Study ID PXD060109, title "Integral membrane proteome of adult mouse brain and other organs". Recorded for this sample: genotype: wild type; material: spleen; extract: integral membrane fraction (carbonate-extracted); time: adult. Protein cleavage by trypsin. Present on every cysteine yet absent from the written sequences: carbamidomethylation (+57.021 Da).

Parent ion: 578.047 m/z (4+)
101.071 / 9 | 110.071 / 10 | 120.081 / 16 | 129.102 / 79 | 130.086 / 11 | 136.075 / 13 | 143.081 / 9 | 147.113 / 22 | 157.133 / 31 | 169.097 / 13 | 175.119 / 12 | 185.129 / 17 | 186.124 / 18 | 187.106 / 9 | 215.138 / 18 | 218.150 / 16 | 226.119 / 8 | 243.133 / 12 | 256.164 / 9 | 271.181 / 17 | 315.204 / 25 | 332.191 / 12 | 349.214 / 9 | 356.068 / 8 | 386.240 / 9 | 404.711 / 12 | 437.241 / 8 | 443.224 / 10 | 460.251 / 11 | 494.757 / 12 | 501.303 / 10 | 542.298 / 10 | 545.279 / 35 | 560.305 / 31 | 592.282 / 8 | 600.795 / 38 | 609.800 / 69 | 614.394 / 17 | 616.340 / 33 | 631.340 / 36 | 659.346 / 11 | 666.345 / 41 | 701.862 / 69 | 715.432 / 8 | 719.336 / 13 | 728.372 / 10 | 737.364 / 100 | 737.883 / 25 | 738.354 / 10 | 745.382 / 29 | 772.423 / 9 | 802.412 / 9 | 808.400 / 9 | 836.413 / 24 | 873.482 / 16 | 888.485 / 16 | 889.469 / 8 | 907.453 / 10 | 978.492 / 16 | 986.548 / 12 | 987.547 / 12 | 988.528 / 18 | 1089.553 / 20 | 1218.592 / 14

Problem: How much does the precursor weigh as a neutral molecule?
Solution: Multiplying (m/z − 1.00728) by 4 gives a neutral mass of 2308.159 Da.

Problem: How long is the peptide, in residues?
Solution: Residue count: 22.

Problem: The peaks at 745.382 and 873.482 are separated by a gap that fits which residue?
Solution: The residue mass of lysine (K) is 128.095, which matches the gap of 128.100.

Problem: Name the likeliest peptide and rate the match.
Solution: {"GKFTTSDVAAIETDKEGVQNAK": 0.99}

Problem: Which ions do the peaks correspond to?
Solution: y1-H2O at 129.102; y11++ at 609.800; y13++ at 701.862; y12++ at 666.345; y11-H2O++ at 600.795; y10++ at 545.279; y6 at 616.340; internal-AI-CO at 157.133; y7 at 745.382; b8 at 836.413; y1 at 147.113; y10 at 1089.553; b2 at 186.124; internal-IE-CO at 215.138; internal-AI at 185.129; y2 at 218.150; b10 at 978.492; imm F at 120.081; y8 at 873.482; y11 at 1218.592; b7-H2O at 719.336; b2-NH3 at 169.097; internal-IE at 243.133; y3 at 332.191; y9++ at 494.757; y1-NH3 at 130.086; y4 at 460.251; y5-NH3 at 542.298; b9 at 907.453; y4-NH3 at 443.224; y14-H2O++ at 728.372; internal-AA at 143.081; imm Q at 101.071; internal-AAI at 256.164; y8++ at 437.241

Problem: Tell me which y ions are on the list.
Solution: y1, y2, y3, y4, y6, y7, y8, y9, y10, y11, y12 and y13.